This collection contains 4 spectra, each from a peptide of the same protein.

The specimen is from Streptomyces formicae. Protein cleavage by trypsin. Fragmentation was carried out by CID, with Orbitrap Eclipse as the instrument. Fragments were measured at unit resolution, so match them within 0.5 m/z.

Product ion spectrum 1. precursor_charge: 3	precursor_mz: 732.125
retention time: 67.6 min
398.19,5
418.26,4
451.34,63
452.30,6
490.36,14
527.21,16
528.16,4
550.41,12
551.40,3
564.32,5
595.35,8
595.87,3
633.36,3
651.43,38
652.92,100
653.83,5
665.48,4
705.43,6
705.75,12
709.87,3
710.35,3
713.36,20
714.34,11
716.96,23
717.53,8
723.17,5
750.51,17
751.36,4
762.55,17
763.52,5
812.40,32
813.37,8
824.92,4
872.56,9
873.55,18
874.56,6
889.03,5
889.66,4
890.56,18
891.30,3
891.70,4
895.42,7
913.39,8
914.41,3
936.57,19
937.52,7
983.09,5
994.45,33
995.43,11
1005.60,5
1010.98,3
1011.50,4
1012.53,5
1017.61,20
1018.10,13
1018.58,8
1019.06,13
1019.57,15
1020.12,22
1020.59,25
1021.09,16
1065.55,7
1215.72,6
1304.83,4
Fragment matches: 451.34: y1 +K[TMTpro] | 564.32: y2 +L | 665.48: y3 +T | 762.55: y4 +P | 890.56: y5 +Q | 1005.60: y6 +D | 1215.72: y8 +PI | 550.41: y9 3+ +K[TMTpro] | 889.03: y10 2+ +E | 418.26: b1 +[TMTpro]-L | 490.36: b3 2+ +EK[TMTpro] | 595.35: b5 2+ +PI | 1304.83: b6 +D | 652.92: b6 2+ | 716.96: b7 2+ +Q | 872.56: b10 2+ +PTL | 873.55: y5-NH3 | 452.30: y1 iso1 | 763.52: y4 iso1 | 874.56: y5-NH3 iso1
Best candidate: [TMTpro]-LEK[TMTpro]PIDQPTLK[TMTpro] 99%

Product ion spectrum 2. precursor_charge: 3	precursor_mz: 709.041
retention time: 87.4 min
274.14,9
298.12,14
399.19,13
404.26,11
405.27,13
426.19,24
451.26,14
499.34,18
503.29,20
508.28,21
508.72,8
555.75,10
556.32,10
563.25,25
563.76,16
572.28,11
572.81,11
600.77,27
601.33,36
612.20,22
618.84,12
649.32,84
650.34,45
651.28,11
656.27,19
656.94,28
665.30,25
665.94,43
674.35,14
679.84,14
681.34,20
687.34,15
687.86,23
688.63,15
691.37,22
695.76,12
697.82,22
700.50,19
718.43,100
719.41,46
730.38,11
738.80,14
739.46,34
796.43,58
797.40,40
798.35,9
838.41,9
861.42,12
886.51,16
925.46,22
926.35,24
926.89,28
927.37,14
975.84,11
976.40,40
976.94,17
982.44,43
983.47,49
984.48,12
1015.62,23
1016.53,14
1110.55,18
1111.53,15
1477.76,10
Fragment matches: 274.14: y2 +VR | 405.27: y3 +M | 649.32: y5 +PF | 796.43: y6 +F | 925.46: y7 +E | 982.44: y8 +G | 1110.55: y9 +Q | 555.75: y9 2+ | 404.26: b1 +[TMTpro]-V | 503.29: b2 +V | 718.43: b5 +GGT | 886.51: b7 +PA | 1015.62: b8 +E | 508.28: b8 2+ | 572.81: b9 2+ +Q | 600.77: b10 2+ +G | 665.30: b11 2+ +E | 738.80: b12 2+ +F | 926.35: b15 2+ +PFM | 976.40: b16 2+ +V | 700.50: b5-H2O | 499.34: b8-H2O 2+ | 656.27: y11 2+ or b11-H2O 2+ | 861.42: y16 2+ or b14 2+ | 650.34: y5 iso1 | 719.41: b5 iso1 | 1016.53: b8 iso1 | 1111.53: y9 iso1
Best candidate: [TMTpro]-VVGGTPAEQGEFPFMVR 99%

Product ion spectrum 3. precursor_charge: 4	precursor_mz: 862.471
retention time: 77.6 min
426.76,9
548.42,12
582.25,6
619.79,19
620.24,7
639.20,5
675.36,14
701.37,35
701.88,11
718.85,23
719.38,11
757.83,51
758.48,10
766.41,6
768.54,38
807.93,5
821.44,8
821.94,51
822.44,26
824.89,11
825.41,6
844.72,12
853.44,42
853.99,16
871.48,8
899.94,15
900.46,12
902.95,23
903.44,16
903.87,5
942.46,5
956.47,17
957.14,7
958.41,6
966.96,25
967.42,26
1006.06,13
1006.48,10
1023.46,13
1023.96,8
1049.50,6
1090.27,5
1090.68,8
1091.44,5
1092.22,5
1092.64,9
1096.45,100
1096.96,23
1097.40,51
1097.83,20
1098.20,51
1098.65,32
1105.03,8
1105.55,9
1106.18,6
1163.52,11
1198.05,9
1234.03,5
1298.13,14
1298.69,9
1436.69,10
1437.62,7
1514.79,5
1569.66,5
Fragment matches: 548.42: y2 +PK[TMTpro] | 1163.52: y8 | 582.25: y8 2+ | 675.36: y9 2+ +W | 1436.69: y10 +S | 718.85: y10 2+ | 768.54: y11 2+ +V | 824.89: y12 2+ +I | 853.44: y13 2+ +G | 902.95: y14 2+ +V | 966.96: y15 2+ +Q | 1023.46: y16 2+ +I | 1105.55: y17 2+ +Y | 1198.05: y19 2+ +GE | 1234.03: y20 2+ +A | 1298.13: y21 2+ +E | 426.76: b2 2+ +[TMTpro]-K[TMTpro]D | 619.79: b6 2+ | 701.37: b7 2+ +Y | 1514.79: b8 +I | 757.83: b8 2+ | 821.94: b9 2+ +Q | 871.48: b10 2+ +V | 899.94: b11 2+ +G | 956.47: b12 2+ +I | 1006.06: b13 2+ +V | 1049.50: b14 2+ +S | 1092.64: b5-NH3 | 1437.62: y10 iso1
Best candidate: [TMTpro]-K[TMTpro]DEAGEYIQVGIVSWGNGC[Carbamidomethyl]ARPK[TMTpro] 99%

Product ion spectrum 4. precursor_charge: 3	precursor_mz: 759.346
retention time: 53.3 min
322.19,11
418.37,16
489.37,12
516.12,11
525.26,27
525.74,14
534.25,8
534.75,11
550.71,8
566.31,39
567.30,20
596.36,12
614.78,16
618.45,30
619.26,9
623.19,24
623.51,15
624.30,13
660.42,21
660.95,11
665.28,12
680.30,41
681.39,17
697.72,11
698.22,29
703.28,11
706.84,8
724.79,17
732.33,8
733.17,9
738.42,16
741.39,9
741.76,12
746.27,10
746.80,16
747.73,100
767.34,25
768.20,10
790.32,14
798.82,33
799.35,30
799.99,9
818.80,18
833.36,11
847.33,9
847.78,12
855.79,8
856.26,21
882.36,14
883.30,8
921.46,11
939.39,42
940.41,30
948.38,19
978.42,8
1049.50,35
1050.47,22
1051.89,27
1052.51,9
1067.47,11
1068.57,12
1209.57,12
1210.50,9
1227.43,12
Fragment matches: 322.19: y2 +FR | 566.31: y4 +PM[Oxidation] | 623.19: y5 +G | 680.30: y6 +G | 767.34: y7 +S | 882.36: y8 +D | 939.39: y9 +G | 1067.47: y10 +Q | 534.25: y10 2+ | 1227.43: y11 +C[Carbamidomethyl] | 418.37: b1 +[TMTpro]-L | 489.37: b2 +A | 618.45: b3 +E | 732.33: b5 +GG | 833.36: b6 +T | 1049.50: b8 +DT | 1209.57: b9 +C[Carbamidomethyl] | 697.72: b11 2+ +QG | 798.82: b13 2+ +DS | 855.79: b15 2+ +GG | 978.42: b17 2+ +PM[Oxidation] | 596.36: b9-H2O 2+ | 660.42: b10-H2O 2+ | 525.26: y10-H2O 2+ or b8 2+ | 619.26: b3 iso1 | 681.39: y6 iso1 | 768.20: y7 iso1 | 883.30: y8 iso1 | 940.41: y9 iso1 | 1050.47: b8 iso1 | 1210.50: b9 iso1
Best candidate: [TMTpro]-LAEGGTDTC[Carbamidomethyl]QGDSGGPM[Oxidation]FR 99%

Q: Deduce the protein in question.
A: Trypsin-like protease (KY5_1984c, A0A291Q5W9).

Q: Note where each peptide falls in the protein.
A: VVGGTPAEQGEFPFMVR (55-71), LEKPIDQPTLK (142-152), LAEGGTDTCQGDSGGPMFR (214-232), KDEAGEYIQVGIVSWGNGCARPK (233-255).

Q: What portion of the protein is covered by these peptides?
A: Of the 277 residues in the protein, the peptides cover 70, or 25%.